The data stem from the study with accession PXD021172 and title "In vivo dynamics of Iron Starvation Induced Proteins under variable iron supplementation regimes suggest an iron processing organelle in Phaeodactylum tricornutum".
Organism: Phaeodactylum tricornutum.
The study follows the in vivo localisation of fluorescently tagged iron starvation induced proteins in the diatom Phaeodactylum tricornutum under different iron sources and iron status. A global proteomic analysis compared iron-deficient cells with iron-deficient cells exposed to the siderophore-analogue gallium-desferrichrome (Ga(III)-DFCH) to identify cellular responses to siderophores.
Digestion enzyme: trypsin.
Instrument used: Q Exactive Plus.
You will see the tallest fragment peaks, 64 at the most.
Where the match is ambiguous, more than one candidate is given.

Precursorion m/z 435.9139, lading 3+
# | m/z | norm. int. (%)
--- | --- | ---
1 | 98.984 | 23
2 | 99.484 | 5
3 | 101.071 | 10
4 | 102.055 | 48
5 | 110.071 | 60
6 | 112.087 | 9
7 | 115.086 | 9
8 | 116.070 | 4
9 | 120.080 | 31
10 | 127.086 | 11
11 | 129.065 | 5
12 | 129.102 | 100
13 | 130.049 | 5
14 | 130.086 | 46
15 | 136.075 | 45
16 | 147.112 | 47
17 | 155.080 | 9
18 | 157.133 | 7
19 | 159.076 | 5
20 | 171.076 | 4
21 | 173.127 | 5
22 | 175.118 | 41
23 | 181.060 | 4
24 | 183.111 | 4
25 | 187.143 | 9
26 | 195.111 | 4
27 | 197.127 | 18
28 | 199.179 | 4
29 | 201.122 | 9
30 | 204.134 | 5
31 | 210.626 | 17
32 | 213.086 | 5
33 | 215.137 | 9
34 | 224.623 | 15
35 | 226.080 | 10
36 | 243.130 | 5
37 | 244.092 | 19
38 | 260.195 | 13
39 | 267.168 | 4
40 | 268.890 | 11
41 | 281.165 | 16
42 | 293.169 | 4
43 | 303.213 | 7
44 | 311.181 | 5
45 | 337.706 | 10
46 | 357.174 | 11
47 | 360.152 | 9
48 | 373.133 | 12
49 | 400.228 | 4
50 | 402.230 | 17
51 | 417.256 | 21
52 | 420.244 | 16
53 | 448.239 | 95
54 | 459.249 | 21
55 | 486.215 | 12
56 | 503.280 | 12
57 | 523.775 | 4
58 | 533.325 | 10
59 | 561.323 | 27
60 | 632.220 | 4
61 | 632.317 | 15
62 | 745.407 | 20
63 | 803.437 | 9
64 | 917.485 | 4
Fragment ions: 147.112 = y1 +K, 260.195 = y2 +I, 503.280 = y4 +NE, 632.317 = y5 +E, 745.407 = y6 +L, 311.181 = b2 +[+57.0215]-RP, 448.239 = b3 +H, 224.623 = b3++, 561.323 = b4 +I, 281.165 = b4++, 337.706 = b5++ +L, 402.230 = b6++ +E, 917.485 = b7 +N, 459.249 = b7++, 129.102 = y1-H2O, 130.086 = y1-NH3, 293.169 = b2-H2O, 420.244 = a3, 533.325 = a4, 215.137 = internal-LE-CO, 226.080 = internal-EN-H2O, 243.130 = internal-LE, 244.092 = internal-EN, 357.174 = internal-LEN, 373.133 = internal-ENE, 486.215 = internal-LENE, 102.055 = E immonium, 110.071 = H immonium, 112.087 = R-NH3 immonium
Interpretation: [+57.0215]-RPHILENEIK
How sure: 50%
Not ruled out: RPH[+57.0215]ILENEIK - 15%; none of these - 35%
The fragments leave the site open.